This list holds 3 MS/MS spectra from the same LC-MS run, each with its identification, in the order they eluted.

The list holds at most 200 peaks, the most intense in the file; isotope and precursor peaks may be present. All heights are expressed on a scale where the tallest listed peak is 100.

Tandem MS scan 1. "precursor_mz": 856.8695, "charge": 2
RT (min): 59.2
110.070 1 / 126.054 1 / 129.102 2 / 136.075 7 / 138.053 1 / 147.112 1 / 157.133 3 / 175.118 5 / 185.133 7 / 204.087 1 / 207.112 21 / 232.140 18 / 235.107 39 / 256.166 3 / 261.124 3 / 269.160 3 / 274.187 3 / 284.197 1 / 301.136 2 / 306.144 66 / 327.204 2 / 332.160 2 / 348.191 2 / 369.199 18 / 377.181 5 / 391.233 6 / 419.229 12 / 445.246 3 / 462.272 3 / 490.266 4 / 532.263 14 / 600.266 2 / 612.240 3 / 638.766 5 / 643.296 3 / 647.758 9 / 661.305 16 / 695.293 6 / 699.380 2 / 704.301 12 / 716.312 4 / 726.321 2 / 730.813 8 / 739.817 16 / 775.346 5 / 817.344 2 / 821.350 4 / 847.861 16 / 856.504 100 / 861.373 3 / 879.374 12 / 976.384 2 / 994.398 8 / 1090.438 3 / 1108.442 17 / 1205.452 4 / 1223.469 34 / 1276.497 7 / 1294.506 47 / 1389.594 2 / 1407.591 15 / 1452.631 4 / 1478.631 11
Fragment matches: 110.070 (immonium H), 136.075 (immonium Y), 175.118 (y(1)+), 207.112 (a(2)+), 232.140 (y(2)+), 235.107 (b(2)+), 256.166 (internal-ALA), 306.144 (b(3)+), 348.191 (internal-YAL), 369.199 (y(3)+), 391.233 (a(4)+), 419.229 (b(4)+), 462.272 (a(5)+), 490.266 (b(5)+), 532.263 (y(4)+), 612.240 (y(9)++), 643.296 (y(5)-H2O+), 647.758 (y(10)++), 661.305 (y(5)+), 695.293 (y(11)-H2O++), 704.301 (y(11)++), 730.813 (y(12)-H2O++), 739.817 (y(12)++), 821.350 (y(13)++), 847.861 (precursor-H2O++), 879.374 (y(6)+), 976.384 (y(7)-H2O+), 994.398 (y(7)+), 1090.438 (y(8)-H2O+), 1108.442 (y(8)+), 1205.452 (y(9)-H2O+), 1223.469 (y(9)+), 1276.497 (y(10)-H2O+), 1294.506 (y(10)+), 1407.591 (y(11)+), 1478.631 (y(12)+)
Best hit: AYALADNDW(diox)EYHGR 90%
Molecular formula: C75H101N21O26; Mass error: +1.0 ppm; Matched intensity: 73%; Protein match: Sushi domain-containing protein (HPBE_LOCUS4419, A0A183FDQ8); Taxon: Heligmosomoides polygyrus

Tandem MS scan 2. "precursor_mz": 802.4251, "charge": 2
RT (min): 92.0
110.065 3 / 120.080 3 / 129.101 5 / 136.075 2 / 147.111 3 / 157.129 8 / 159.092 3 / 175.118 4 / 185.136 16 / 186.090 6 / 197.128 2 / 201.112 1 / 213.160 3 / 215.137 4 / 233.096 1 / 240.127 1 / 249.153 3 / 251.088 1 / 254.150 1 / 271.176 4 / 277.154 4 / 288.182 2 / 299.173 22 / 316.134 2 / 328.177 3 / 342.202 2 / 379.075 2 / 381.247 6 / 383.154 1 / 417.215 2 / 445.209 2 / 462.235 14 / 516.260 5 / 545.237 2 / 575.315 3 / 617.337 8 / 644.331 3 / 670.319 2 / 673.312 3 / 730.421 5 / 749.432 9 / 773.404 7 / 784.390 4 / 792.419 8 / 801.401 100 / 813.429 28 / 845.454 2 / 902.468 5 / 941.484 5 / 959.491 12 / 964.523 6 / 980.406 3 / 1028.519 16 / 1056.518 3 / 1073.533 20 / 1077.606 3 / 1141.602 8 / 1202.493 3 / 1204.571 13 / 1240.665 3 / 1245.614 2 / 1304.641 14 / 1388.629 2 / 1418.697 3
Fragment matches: 175.118 (y(1)+), 271.176 (y(2)-NH3+), 381.247 (b(4)-H2O+), 617.337 (y(6)+), 730.421 (y(7)+), 845.454 (y(8)+), 902.468 (y(9)+), 941.484 (y(10)-H2O+), 959.491 (y(10)+), 1056.518 (y(11)-NH3+), 1073.533 (y(11)+), 1204.571 (y(12)+), 1418.697 (y(14)+)
Best hit: AILTMNGGDLGGNTIR selected as M+1 90%
Molecular formula: C66H115N21O23S; Matched intensity: 20%; Protein match: Nucleolysin TIA-1/TIAR (HPBE_LOCUS5912, A0A3P7YNB5); Taxon: Heligmosomoides polygyrus

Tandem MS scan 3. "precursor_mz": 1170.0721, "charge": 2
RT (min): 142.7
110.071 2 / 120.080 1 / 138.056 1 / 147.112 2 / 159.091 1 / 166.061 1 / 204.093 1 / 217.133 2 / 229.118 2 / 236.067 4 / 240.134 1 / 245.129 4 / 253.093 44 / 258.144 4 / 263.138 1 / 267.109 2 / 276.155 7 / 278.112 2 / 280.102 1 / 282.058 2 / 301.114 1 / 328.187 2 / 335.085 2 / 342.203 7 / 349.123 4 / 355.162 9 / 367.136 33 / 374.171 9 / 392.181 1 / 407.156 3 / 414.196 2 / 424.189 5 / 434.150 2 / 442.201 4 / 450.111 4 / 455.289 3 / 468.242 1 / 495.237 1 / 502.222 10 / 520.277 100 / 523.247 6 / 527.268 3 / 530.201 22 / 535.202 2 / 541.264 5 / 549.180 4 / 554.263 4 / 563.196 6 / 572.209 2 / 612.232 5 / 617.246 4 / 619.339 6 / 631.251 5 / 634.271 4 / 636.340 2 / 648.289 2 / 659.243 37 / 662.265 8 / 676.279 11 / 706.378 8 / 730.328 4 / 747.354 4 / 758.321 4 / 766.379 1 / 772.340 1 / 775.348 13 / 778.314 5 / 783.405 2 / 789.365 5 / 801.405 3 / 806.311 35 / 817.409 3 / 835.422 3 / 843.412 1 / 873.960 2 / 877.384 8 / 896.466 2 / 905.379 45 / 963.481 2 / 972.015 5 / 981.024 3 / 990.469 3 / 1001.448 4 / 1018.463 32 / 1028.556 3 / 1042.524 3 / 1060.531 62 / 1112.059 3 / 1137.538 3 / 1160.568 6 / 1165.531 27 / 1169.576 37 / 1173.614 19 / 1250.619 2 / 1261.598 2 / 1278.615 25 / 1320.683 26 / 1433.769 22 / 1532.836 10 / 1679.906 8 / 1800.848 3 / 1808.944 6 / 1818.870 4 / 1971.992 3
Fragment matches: 110.071 (immonium H), 120.080 (immonium F), 147.112 (y(1)+), 217.133 (internal-PF-CO), 245.129 (internal-PF), 253.093 (b(2)+), 258.144 (y(2)-H2O+), 276.155 (y(2)+), 278.112 (internal-NY), 349.123 (b(3)-H2O+), 355.162 (internal-PQE), 367.136 (b(3)+), 374.171 (internal-PFE), 407.156 (internal-NYE), 468.242 (internal-LPQE), 520.277 (y(4)+), 530.201 (b(4)+), 541.264 (internal-PQESV), 619.339 (y(5)+), 631.251 (a(5)+), 659.243 (b(5)+), 706.378 (y(6)+), 778.314 (a(6)+), 806.311 (b(6)+), 817.409 (y(7)-H2O+), 835.422 (y(7)+), 877.384 (a(7)+), 896.466 (y(15)-NH3++), 905.379 (b(7)+), 963.481 (y(8)+), 990.469 (a(8)+), 1018.463 (b(8)+), 1042.524 (y(9)-H2O+), 1060.531 (y(9)+), 1112.059 (y(18)++), 1137.538 (a(9)+), 1160.568 (precursor-H2O++), 1165.531 (b(9)+), 1169.576 (precursor++), 1173.614 (y(10)+), 1250.619 (a(10)+), 1261.598 (b(10)-NH3+), 1278.615 (b(10)+), 1320.683 (y(11)+), 1433.769 (y(12)+), 1532.836 (y(13)+), 1679.906 (y(14)+), 1800.848 (b(15)-H2O+), 1808.944 (y(15)+), 1818.870 (b(15)+)
Best hit: DHNYEFVIFLPQESVPFEK selected as M+1 99%
Molecular formula: C111H156N24O32; Matched intensity: 80%; Protein match: SERPIN domain-containing protein (HPBE_LOCUS17529, A0A183G711); Taxon: Heligmosomoides polygyrus

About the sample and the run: This one is from Heligmosomoides polygyrus bakeri. Sample details: material: excretory-secretory products; time: L4 stage (6 days post infection). Proteolytic enzyme: trypsin. Instrument = LTQ Orbitrap Elite.